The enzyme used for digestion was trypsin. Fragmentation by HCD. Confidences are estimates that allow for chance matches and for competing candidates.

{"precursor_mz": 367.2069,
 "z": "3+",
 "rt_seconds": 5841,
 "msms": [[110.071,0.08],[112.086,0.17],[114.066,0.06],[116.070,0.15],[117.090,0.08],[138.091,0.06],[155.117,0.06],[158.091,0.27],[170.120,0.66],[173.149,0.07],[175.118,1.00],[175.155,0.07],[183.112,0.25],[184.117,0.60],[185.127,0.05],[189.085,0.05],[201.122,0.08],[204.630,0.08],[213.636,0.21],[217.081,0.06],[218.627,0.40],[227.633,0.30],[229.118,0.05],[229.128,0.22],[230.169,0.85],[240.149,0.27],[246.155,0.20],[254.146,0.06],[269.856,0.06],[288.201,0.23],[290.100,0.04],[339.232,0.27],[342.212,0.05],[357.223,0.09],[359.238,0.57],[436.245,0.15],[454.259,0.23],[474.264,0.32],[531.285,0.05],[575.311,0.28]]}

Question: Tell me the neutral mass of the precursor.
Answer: 1098.599 Da, obtained as 3 × (m/z − 1.00728).

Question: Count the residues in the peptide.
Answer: The peptide is 8 residues long.

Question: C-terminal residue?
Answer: Arginine, i.e. R.

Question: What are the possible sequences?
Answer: (tmt)-HSATDLAR [almost certain]

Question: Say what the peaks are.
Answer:
m/z 110.071: imm(H)
m/z 112.086: imm(R-NH3)
m/z 158.091: y1-NH3
m/z 175.118: y1
m/z 184.117: b1 2+
m/z 185.127: int. LA
m/z 189.085: int. TD-CO
m/z 201.122: int. DL-CO
m/z 217.081: int. TD
m/z 218.627: b2-H2O 2+
m/z 227.633: b2 2+
m/z 229.118: int. DL
m/z 229.128: y2-NH3
m/z 230.169: whole tag
m/z 246.155: y2
m/z 254.146: b3-H2O 2+
m/z 339.232: a1
m/z 342.212: y3-NH3
m/z 359.238: y3
m/z 436.245: b2-H2O
m/z 454.259: b2
m/z 474.264: y4
m/z 575.311: y5

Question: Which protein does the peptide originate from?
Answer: RIB72 protein (CHLRE_02g091700v5, Q8LKK4), residues 460 to 467.

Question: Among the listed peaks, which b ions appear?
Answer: b1 and b2.